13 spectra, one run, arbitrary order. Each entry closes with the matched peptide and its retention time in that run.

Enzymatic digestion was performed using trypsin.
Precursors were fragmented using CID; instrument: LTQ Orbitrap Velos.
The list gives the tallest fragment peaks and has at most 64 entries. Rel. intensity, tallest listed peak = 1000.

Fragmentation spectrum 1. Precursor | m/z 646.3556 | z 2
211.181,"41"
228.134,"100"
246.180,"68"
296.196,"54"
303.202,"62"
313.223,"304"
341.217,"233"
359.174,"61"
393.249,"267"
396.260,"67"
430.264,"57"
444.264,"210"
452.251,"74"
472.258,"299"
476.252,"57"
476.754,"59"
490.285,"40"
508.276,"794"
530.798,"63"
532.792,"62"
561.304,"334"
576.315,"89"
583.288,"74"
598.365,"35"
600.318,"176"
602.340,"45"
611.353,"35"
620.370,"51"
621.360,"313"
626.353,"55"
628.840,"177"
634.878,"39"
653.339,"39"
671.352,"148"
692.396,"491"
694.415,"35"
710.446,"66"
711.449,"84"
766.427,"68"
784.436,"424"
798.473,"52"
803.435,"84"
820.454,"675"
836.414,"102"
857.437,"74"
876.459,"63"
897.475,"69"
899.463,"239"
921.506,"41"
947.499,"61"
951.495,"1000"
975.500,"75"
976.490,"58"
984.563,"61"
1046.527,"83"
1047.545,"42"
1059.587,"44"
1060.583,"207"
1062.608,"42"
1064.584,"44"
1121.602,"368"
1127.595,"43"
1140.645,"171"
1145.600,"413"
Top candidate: GIGLMQAIDFVK
Confidence: 95%
Identified fragments:
  228.134 b3
  246.180 y2
  313.223 a4
  341.217 b4
  393.249 y3
  444.264 a5
  472.258 b5
  476.252 y8 2+
  476.754 y8 2+ M+1
  508.276 y4
  532.792 y9 2+
  561.304 y10 2+
  583.288 b6-NH3
  600.318 b6
  621.360 y5
  653.339 b7-H2O
  671.352 b7
  692.396 y6
  766.427 b8-H2O
  784.436 b8
  803.435 y7-NH3
  820.454 y7
  899.463 b9
  951.495 y8
  1046.527 b10
  1047.545 y9-NH3
  1064.584 y9
  1121.602 y10
  1127.595 b11-H2O
  1145.600 b11
RT (min): 91.6

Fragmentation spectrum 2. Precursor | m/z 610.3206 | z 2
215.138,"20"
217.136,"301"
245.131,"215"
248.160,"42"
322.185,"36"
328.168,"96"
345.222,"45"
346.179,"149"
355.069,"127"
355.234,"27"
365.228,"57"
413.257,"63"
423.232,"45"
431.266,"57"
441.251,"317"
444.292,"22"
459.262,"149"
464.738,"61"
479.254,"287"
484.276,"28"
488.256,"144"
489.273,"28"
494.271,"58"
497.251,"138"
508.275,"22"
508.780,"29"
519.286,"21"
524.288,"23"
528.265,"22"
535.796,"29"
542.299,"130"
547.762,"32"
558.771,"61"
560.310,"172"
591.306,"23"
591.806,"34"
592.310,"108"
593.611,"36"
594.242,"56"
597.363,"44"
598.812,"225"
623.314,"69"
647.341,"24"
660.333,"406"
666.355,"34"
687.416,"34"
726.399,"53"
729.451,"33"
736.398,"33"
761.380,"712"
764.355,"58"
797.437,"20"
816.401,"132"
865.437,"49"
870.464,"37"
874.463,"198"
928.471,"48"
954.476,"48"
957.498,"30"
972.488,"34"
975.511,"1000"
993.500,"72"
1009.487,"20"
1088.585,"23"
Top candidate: MITITPWETK
Confidence: 99%
Identified fragments:
  215.138 int IT
  217.136 a2
  245.131 b2
  248.160 y2
  328.168 b3-H2O
  346.179 b3
  431.266 a4
  441.251 b4-H2O
  459.262 b4
  479.254 y8-H2O 2+
  488.256 y8 2+
  535.796 y9-H2O 2+
  542.299 b5-H2O
  560.310 b5
  660.333 y5
  761.380 y6
  874.463 y7
  954.476 b8-H2O
  957.498 y8-H2O
  972.488 b8
  975.511 y8
  1088.585 y9
RT (min): 70.9

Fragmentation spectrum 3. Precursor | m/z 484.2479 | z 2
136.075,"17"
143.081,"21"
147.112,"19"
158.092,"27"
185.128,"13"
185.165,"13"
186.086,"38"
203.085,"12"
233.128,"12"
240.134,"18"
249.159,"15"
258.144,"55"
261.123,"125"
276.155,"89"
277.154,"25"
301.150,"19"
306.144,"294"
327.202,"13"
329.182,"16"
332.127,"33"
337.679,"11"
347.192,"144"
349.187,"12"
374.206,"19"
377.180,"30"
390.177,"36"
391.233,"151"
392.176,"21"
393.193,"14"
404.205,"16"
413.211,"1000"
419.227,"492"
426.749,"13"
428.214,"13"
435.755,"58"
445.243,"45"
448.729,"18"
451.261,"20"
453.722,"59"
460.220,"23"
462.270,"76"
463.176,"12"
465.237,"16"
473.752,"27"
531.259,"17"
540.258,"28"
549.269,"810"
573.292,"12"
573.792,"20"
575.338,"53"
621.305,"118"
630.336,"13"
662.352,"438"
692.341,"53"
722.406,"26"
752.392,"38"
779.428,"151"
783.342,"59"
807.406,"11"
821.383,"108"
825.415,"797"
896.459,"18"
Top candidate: AAYLAMAEK
Confidence: 99%
Identified fragments:
  136.075 immonium Y
  143.081 b2
  147.112 y1
  185.128 int LA
  203.085 int AM
  249.159 int YL-CO
  258.144 y2-H2O
  276.155 y2
  277.154 int YL
  306.144 b3
  329.182 y3-H2O
  332.127 int MAE
  347.192 y3
  391.233 a4
  404.205 y7-H2O 2+
  413.211 y7 2+
  419.227 b4
  448.729 y8 2+
  460.220 y4-H2O
  531.259 y5-H2O
  549.269 y5
  621.305 b6
  662.352 y6
  692.341 b7
  807.406 y7-H2O
  821.383 b8
  825.415 y7
  896.459 y8
RT (min): 49.0

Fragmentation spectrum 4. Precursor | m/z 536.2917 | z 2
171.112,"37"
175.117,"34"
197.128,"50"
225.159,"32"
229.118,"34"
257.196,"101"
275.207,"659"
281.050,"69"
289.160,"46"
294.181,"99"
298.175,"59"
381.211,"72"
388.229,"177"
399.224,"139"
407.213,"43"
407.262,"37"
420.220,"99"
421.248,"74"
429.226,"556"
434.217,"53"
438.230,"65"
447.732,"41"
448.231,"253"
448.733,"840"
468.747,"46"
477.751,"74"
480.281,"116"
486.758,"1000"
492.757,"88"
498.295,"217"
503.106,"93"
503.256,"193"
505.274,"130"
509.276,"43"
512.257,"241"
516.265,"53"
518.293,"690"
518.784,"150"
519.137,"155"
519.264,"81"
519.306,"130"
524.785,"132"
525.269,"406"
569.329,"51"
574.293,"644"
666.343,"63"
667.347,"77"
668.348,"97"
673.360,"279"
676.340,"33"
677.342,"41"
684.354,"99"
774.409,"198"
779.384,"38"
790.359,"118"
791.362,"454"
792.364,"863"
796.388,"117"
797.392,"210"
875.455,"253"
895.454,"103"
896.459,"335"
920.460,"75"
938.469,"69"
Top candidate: VPTTVADVNR
Confidence: 99%
Identified fragments:
  175.117 y1
  197.128 b2
  289.160 y2
  298.175 b3
  381.211 b4-H2O
  388.229 y3
  399.224 b4
  429.226 y8-H2O 2+
  438.230 y8 2+
  477.751 y9-H2O 2+
  480.281 b5-H2O
  486.758 y9 2+
  498.295 b5
  503.256 y4
  569.329 b6
  574.293 y5
  666.343 b7-H2O
  673.360 y6
  684.354 b7
  774.409 y7
  875.455 y8
RT (min): 39.2

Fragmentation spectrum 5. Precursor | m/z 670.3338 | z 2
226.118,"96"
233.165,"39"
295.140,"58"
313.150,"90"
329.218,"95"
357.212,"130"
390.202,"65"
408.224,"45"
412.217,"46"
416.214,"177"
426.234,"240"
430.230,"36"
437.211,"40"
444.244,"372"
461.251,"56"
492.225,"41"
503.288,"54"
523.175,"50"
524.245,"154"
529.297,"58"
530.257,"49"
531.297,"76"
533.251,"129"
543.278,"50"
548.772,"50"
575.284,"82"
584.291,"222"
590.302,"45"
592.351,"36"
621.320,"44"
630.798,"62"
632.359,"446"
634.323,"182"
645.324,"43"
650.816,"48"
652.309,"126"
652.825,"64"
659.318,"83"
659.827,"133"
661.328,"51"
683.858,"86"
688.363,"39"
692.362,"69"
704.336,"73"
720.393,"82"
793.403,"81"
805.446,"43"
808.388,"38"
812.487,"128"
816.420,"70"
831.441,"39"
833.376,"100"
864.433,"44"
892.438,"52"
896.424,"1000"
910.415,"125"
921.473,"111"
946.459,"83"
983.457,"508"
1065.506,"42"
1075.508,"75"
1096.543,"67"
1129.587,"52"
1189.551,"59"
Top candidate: ATALSPFGASFDR
Confidence: 99%
Identified fragments:
  226.118 b3-H2O
  329.218 a4
  357.212 b4
  426.234 b5-H2O
  437.211 y3
  444.244 b5
  524.245 y4
  548.772 y10 2+
  575.284 y11-H2O 2+
  584.291 y11 2+
  661.328 precursor-H2O 2+
  688.363 b7
  816.420 b9
  896.424 y8
  983.457 y9
  1096.543 y10
RT (min): 68.6

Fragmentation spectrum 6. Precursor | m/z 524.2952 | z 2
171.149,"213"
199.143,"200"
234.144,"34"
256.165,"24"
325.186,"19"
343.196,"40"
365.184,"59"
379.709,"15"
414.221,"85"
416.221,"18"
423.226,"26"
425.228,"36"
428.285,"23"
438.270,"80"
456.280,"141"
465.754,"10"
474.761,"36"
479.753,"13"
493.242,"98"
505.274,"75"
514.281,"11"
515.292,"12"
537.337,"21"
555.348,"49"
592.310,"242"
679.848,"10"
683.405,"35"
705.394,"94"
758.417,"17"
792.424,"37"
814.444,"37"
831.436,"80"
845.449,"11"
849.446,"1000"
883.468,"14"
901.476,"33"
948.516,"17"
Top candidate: VVGSIVQMSK
Confidence: 99%
Identified fragments:
  171.149 a2
  199.143 b2
  234.144 y2
  256.165 b3
  325.186 b4-H2O
  343.196 b4
  365.184 y3
  416.221 y8-H2O 2+
  425.228 y8 2+
  428.285 a5
  438.270 b5-H2O
  456.280 b5
  465.754 y9-H2O 2+
  474.761 y9 2+
  493.242 y4
  515.292 precursor-H2O 2+
  537.337 b6-H2O
  555.348 b6
  592.310 y5
  683.405 b7
  705.394 y6
  792.424 y7
  814.444 b8
  831.436 y8-H2O
  849.446 y8
  883.468 b9-H2O
  901.476 b9
  948.516 y9
RT (min): 49.0

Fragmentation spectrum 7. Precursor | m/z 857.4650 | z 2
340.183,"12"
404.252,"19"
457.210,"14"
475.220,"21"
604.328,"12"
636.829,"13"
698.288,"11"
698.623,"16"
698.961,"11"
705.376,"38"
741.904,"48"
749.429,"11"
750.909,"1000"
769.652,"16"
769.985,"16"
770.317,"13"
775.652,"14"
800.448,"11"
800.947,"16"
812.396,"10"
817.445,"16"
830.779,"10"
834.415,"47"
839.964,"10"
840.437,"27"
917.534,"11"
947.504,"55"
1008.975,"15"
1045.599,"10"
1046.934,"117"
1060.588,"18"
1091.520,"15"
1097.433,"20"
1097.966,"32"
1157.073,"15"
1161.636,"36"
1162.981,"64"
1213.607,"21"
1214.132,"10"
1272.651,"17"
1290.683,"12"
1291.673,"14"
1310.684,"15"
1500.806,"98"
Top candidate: NVPLETILETAEKEK
Confidence: 99%
Identified fragments:
  404.252 y3
  604.328 y5
  636.829 y11-H2O 2+
  705.376 y6
  741.904 y13-H2O 2+
  749.429 b7-H2O
  750.909 y13 2+
  800.448 y14 2+
  800.947 y14 2+ M+1
  834.415 y7
  947.504 y8
  1060.588 y9
  1161.636 y10
  1272.651 y11-H2O
  1290.683 y11
  1310.684 b12
  1500.806 y13
RT (min): 83.0

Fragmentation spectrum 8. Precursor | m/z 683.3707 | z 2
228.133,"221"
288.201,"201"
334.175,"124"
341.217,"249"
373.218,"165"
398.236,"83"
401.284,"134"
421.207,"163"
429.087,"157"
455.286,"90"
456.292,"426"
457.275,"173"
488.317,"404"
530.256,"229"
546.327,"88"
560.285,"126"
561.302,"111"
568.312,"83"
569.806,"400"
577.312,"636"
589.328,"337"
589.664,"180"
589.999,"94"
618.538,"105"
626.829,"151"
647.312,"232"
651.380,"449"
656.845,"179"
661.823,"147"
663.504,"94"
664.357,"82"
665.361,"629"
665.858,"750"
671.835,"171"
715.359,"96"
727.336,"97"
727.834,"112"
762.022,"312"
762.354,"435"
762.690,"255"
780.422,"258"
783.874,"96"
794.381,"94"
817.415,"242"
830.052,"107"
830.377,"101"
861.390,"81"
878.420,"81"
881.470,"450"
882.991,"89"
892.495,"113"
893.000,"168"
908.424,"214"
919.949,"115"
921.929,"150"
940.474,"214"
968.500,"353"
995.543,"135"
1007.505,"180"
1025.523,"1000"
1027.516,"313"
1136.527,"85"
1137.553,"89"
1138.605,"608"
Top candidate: INLGSTEYSILR
Confidence: 99%
Identified fragments:
  228.133 b2
  288.201 y2
  341.217 b3
  398.236 b4
  401.284 y3
  488.317 y4
  568.312 b6-H2O
  569.806 y10 2+
  626.829 y11 2+
  651.380 y5
  715.359 b7
  780.422 y6
  861.390 b8-NH3
  878.420 b8
  881.470 y7
  968.500 y8
  1007.505 y9-H2O
  1025.523 y9
  1138.605 y10
RT (min): 69.7

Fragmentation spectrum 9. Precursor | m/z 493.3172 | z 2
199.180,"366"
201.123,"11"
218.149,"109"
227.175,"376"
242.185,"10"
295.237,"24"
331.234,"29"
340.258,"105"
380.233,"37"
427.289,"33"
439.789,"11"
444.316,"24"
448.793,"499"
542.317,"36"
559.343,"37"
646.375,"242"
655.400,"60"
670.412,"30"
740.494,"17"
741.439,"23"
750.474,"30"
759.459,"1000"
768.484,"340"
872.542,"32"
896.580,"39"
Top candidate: LLLSDLLKA
Confidence: 99%
Identified fragments:
  199.180 a2
  201.123 y2-NH3
  218.149 y2
  227.175 b2
  242.185 int LK
  331.234 y3
  340.258 b3
  380.233 y7 2+
  427.289 b4
  439.789 b8-H2O 2+
  444.316 y4
  448.793 b8 2+
  542.317 b5
  559.343 y5
  646.375 y6
  655.400 b6
  740.494 a7
  750.474 b7-H2O
  759.459 y7
  768.484 b7
  872.542 y8
  896.580 b8
RT (min): 92.2

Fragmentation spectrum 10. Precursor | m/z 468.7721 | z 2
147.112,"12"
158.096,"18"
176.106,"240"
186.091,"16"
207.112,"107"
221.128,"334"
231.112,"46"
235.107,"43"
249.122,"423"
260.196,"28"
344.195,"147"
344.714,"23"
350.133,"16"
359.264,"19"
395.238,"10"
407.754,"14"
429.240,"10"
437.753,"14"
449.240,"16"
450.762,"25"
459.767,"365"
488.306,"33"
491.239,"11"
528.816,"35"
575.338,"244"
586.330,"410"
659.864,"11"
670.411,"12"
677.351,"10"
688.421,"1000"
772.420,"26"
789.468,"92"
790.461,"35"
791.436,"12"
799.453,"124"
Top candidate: FTLSEVLK
Confidence: 99%
Identified fragments:
  147.112 y1
  221.128 a2
  231.112 b2-H2O
  249.122 b2
  260.196 y2
  344.195 b3-H2O
  344.714 y6 2+
  359.264 y3
  395.238 y7 2+
  449.240 b4
  459.767 precursor-H2O 2+
  488.306 y4
  575.338 y5
  670.411 y6-H2O
  677.351 b6
  688.421 y6
  772.420 b7-H2O
  789.468 y7
RT (min): 72.0

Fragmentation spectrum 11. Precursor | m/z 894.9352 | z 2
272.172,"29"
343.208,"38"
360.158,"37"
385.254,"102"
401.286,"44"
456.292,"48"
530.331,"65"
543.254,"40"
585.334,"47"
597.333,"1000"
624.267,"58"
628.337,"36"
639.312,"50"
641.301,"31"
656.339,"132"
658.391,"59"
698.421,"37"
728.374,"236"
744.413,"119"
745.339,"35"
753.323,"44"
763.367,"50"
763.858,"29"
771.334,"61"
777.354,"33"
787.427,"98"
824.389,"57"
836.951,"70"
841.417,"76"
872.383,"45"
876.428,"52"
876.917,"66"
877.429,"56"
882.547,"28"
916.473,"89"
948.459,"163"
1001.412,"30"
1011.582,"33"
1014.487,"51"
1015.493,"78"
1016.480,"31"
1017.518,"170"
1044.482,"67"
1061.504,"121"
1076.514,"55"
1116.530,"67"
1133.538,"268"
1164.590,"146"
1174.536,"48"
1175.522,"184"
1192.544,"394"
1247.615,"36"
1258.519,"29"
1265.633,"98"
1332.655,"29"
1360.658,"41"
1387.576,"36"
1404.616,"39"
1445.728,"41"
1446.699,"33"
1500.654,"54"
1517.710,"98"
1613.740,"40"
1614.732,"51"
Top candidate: IWENIGQGYMPDLPR
Confidence: 99%
Identified fragments:
  272.172 y2
  385.254 y3
  543.254 b4
  597.333 y5
  639.312 b5-NH3
  656.339 b5
  728.374 y6
  824.389 b7-NH3
  841.417 b7
  948.459 y8
  1044.482 b9-NH3
  1061.504 b9
  1076.514 y9
  1133.538 y10
  1174.536 b10-H2O
  1175.522 b10-NH3
  1192.544 b10
  1360.658 y12
  1404.616 b12
  1517.710 b13
RT (min): 81.6

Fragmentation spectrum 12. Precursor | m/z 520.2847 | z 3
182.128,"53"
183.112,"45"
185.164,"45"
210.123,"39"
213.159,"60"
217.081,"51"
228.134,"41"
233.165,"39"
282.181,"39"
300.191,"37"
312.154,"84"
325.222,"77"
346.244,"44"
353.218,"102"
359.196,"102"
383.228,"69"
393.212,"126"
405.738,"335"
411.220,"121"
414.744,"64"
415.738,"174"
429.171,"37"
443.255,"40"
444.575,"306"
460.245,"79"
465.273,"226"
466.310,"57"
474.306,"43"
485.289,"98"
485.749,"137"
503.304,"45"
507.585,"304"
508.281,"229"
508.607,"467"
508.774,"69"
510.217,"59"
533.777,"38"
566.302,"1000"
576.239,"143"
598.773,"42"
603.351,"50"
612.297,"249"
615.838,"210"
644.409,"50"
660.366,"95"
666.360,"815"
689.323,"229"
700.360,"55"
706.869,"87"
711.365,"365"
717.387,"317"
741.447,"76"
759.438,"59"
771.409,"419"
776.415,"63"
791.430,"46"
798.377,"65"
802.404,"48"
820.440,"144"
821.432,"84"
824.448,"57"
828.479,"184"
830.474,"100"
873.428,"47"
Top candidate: QVTVSDVLGNAEAKK
Confidence: 99%
Identified fragments:
  185.164 int VL-CO
  210.123 b2-H2O
  213.159 int VL
  228.134 b2
  282.181 int VTV-H2O
  300.191 int VTV
  312.154 b3-NH3
  346.244 y3
  359.196 y7 2+
  411.220 b4-NH3
  415.738 y8 2+
  444.575 y13 3+
  465.273 y9 2+
  566.302 y11 2+
  612.297 b6-H2O
  615.838 y12 2+
  660.366 y6
  666.360 y13 2+
  700.360 y7-NH3
  706.869 b14 2+
  711.365 b7-H2O
  717.387 y7
  824.448 b8-H2O
  830.474 y8
RT (min): 58.4

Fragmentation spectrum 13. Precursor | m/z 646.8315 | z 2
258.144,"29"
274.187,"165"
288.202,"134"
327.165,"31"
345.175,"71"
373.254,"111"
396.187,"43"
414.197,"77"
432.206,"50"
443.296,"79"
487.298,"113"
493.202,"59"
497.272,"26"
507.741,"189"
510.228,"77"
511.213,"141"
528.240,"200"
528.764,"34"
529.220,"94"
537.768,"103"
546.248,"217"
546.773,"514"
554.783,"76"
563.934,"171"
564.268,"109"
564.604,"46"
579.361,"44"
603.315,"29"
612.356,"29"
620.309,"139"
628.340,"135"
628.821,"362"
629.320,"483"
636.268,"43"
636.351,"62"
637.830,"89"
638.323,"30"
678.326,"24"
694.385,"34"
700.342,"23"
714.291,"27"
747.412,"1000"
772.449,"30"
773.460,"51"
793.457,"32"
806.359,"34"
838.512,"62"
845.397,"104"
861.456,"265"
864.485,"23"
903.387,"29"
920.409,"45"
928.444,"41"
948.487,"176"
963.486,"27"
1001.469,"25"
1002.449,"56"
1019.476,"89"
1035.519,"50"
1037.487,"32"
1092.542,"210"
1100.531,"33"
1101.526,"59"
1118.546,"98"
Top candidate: SLGSSNPYNVVR
Confidence: 99%
Identified fragments:
  258.144 b3
  274.187 y2
  327.165 b4-H2O
  345.175 b4
  373.254 y3
  414.197 b5-H2O
  432.206 b5
  487.298 y4
  528.240 b6-H2O
  529.220 b6-NH3
  537.768 y10-H2O 2+
  546.248 b6
  546.773 y10 2+
  603.315 y11 2+
  637.830 precursor-H2O 2+
  638.323 precursor-NH3 2+
  747.412 y6
  806.359 b8
  861.456 y7
  903.387 b9-NH3
  920.409 b9
  948.487 y8
  1001.469 b10-H2O
  1002.449 b10-NH3
  1019.476 b10
  1035.519 y9
  1092.542 y10
  1100.531 b11-H2O
  1101.526 b11-NH3
  1118.546 b11
RT (min): 50.8